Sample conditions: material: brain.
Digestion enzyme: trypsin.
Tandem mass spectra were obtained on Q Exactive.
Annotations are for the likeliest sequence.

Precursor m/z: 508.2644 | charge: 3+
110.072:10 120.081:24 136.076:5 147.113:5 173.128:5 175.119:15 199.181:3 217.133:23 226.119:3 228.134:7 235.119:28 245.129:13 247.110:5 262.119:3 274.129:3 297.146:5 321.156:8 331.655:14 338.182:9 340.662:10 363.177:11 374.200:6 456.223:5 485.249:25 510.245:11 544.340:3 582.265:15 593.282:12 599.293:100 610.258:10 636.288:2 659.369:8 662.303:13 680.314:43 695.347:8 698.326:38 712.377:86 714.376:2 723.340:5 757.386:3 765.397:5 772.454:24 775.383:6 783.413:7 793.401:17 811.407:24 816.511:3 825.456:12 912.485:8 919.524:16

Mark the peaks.
175.12 (y1 +R), 338.18 (y2 +Y), 485.25 (y3 +F), 599.29 (y4 +N), 712.38 (y5 +L), 825.46 (y6 +I), 912.49 (y7 +S), 235.12 (b2 +HP), 363.18 (b4 +GA), 510.25 (b5 +F), 698.33 (b7 +TS), 811.41 (b8 +I), 321.16 (y2-17), 582.27 (y4-17), 695.35 (y5-17), 274.13 (b3-18), 593.28 (b6-18), 297.15 (b6-18^2), 680.31 (b7-18), 340.66 (b7-18^2), 793.40 (b8-18), 783.41 (a8), 226.12 (int(PGA)), 228.13 (int(LN)), 262.12 (int(NF)), 110.07 (immonium H), 120.08 (immonium F), 136.08 (immonium Y)

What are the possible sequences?
HPGAFTSILNFYR (prob. 0.99)

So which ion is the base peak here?
m/z 599.293, ion y4, the last 4 residues (NFYR), charge 1+.

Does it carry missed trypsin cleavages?
Zero missed sites.

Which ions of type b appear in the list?
b2, b4, b5, b7 and b8.

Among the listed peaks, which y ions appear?
y1, y2, y3, y4, y5, y6 and y7.